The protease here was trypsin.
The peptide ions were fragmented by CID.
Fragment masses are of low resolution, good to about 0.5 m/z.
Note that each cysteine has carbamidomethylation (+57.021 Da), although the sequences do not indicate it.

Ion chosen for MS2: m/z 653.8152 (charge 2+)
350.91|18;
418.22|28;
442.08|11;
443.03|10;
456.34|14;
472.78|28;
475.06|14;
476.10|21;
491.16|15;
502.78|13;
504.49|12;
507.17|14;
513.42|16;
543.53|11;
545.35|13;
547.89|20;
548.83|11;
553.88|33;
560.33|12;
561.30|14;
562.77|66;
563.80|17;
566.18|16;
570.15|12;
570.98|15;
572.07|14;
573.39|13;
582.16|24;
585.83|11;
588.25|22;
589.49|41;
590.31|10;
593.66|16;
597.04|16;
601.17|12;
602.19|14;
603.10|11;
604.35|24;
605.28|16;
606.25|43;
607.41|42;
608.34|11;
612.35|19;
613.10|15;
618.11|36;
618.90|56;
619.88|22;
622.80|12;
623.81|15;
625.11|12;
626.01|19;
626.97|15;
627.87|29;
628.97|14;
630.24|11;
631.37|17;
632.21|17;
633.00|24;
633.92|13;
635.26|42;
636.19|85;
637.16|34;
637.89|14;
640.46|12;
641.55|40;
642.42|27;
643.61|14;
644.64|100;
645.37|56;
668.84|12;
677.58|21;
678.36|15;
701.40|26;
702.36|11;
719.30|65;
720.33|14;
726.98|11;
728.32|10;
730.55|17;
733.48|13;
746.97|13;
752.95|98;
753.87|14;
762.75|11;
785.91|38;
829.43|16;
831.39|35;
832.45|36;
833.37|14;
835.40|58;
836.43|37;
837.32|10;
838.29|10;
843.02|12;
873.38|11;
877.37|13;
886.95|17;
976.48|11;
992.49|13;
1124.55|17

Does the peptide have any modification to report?
Modifications to report: none.

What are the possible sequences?
  ISNCIIDMNAR (almost certain)

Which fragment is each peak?
491.16  y_4
606.25  y_5
719.30  y_6
832.45  y_7
992.49  y_8
553.88  y_9^2
475.06  b_4
701.40  b_6
644.64  p-H2O^2
702.36  b_6 iso1
720.33  y_6 iso1
833.37  y_7 iso1

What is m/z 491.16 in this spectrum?
The ion observed at m/z 491.16 is y_4. It represents the last 4 residues (MNAR), charge 1+.

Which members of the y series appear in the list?
y4, y5, y6, y7, y8 and y9.